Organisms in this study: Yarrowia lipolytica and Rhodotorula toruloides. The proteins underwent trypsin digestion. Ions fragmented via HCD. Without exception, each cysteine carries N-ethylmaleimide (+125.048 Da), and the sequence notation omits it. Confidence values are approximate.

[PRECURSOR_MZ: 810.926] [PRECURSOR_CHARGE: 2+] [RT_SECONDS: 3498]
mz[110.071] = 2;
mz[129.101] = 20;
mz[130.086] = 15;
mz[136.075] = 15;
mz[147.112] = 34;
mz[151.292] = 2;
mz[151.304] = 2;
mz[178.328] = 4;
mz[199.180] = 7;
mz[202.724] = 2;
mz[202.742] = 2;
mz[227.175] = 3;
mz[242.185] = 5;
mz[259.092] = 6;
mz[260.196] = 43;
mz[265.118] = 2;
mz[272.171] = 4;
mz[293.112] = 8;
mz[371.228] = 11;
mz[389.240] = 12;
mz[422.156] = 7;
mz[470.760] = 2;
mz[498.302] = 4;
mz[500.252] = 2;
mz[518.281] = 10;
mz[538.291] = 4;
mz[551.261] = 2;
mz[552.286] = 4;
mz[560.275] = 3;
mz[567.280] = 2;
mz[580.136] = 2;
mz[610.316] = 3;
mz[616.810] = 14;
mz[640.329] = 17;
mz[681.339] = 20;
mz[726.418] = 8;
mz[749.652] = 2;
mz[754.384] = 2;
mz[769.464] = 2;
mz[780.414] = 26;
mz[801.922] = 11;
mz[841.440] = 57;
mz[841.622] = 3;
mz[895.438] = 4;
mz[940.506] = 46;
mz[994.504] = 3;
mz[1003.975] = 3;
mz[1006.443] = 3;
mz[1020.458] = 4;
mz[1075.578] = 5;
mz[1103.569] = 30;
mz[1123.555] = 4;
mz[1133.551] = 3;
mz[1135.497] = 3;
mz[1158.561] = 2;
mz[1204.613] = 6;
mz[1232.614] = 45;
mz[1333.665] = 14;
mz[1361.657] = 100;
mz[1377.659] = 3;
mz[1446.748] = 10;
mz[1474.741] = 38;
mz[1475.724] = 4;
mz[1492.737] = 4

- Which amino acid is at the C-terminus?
  K, lysine.

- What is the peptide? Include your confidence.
  - ILDREVDVYEELK	0.99

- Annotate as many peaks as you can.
  129.101 -> y1-H2O | 130.086 -> y1-NH3 | 136.075 -> immonium Y | 147.112 -> y1 | 199.180 -> a2 | 227.175 -> b2 | 242.185 -> y2-H2O | 259.092 -> EE internal | 260.196 -> y2 | 265.118 -> YE-CO internal | 293.112 -> YE internal | 371.228 -> y3-H2O | 389.240 -> y3 | 422.156 -> YEE internal | 470.760 -> b8++ | 498.302 -> b4 | 518.281 -> y4 | 552.286 -> b9++ | 610.316 -> b5-NH3 | 616.810 -> b10++ | 640.329 -> y10++ | 681.339 -> y5 | 726.418 -> b6 | 754.384 -> y12++ | 780.414 -> y6 | 801.922 -> precursor-H2O++ | 841.440 -> b7 | 895.438 -> y7 | 940.506 -> b8 | 994.504 -> y8 | 1075.578 -> a9 | 1103.569 -> b9 | 1123.555 -> y9 | 1204.613 -> a10 | 1232.614 -> b10 | 1333.665 -> a11 | 1361.657 -> b11 | 1377.659 -> y11-NH3 | 1446.748 -> a12 | 1474.741 -> b12

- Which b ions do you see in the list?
  b2, b4, b6, b7, b8, b9, b10, b11 and b12.

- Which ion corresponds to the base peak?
  m/z 1361.657, ion b11, the first 11 residues (ILDREVDVYEE), charge 1+.

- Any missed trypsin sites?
  Cleavage was missed after R4, for a total of 1.

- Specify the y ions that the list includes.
  y1, y2, y3, y4, y5, y6, y7, y8, y9, y10 and y12.